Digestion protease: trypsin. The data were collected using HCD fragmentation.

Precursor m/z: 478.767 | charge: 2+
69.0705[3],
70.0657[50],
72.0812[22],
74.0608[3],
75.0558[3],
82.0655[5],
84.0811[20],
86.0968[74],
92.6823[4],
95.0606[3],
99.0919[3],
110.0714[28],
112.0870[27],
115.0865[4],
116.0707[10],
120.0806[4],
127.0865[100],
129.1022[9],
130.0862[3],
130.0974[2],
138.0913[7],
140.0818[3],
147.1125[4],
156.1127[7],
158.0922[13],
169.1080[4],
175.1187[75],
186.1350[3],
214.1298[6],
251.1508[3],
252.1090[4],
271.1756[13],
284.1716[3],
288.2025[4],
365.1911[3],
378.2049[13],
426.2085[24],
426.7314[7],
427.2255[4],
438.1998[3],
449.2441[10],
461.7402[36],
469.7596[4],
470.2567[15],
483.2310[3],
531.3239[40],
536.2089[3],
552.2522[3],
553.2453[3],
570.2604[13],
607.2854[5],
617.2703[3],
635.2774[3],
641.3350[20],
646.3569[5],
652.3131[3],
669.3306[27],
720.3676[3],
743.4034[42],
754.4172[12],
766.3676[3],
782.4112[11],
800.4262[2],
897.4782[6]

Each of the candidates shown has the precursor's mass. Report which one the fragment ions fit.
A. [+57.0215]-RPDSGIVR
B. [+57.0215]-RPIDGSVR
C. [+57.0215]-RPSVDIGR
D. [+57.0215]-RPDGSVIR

[+57.0215]-RPDGSVIR, listed as D. Counting the matched b and y ions gives 8 for A, 5 for B, 5 for C and 11 for D.

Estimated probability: 85%
Assigned peaks:
imm(P)	70.0657
imm(V)	72.0812
imm(L/I)	86.0968
imm(R-17)	112.0870
y_1-17	158.0922
y_1	175.1187
a_1	186.1350
b_1	214.1298
y_2-17	271.1756
y_2	288.2025
b_3	426.2085
parent-18^2	469.7596
parent-17^2	470.2567
b_4	483.2310
y_5	531.3239
b_5-18	552.2522
b_5	570.2604
a_6	641.3350
y_6	646.3569
b_6	669.3306
y_7	743.4034
a_7	754.4172
b_7	782.4112